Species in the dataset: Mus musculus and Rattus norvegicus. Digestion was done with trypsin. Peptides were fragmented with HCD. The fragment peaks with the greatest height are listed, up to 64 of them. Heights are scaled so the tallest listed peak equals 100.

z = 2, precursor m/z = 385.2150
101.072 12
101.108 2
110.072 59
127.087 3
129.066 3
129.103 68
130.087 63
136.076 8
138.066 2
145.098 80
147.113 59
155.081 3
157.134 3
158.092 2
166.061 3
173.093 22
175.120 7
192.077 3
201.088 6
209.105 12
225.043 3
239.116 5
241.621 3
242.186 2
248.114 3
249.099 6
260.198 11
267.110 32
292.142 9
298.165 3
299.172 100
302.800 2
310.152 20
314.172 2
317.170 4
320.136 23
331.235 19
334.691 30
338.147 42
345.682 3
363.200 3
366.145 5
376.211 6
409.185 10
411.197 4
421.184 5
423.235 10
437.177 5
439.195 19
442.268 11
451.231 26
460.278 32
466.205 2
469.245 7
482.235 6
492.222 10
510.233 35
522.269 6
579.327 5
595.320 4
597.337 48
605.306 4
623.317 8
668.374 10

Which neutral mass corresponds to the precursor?
It comes to 768.415 Da, via (m/z − 1.00728) × 2.

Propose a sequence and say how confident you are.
{"TAHEALK": 0.99}

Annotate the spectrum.
ion	m/z
K immonium	101.108
H immonium	110.072
y1-H2O	129.103
y1-NH3	130.087
a2	145.098
y1	147.113
b2-H2O	155.081
b2	173.093
internal EA	201.088
internal AH	209.105
internal HE-CO	239.116
y2-H2O	242.186
internal HE-H2O	249.099
y2	260.198
internal HE	267.110
b3-H2O	292.142
y5 2+	299.172
b3	310.152
internal EAL	314.172
internal AHE-H2O	320.136
y3	331.235
y6 2+	334.691
internal AHE	338.147
precursor-H2O 2+	376.211
internal AHEA	409.185
a4	411.197
b4-H2O	421.184
b4	439.195
y4-H2O	442.268
internal HEAL	451.231
y4	460.278
a5	482.235
b5-H2O	492.222
b5	510.233
y5-H2O	579.327
a6	595.320
y5	597.337
b6-H2O	605.306
b6	623.317
y6	668.374

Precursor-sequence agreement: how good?
Referenced to the computed m/z of 385.2138, the error is +3.2 ppm.

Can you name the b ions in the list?
b2, b3, b4, b5 and b6.

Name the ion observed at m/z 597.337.
m/z 597.337 = y5; the last 5 residues (HEALK), charge 1+.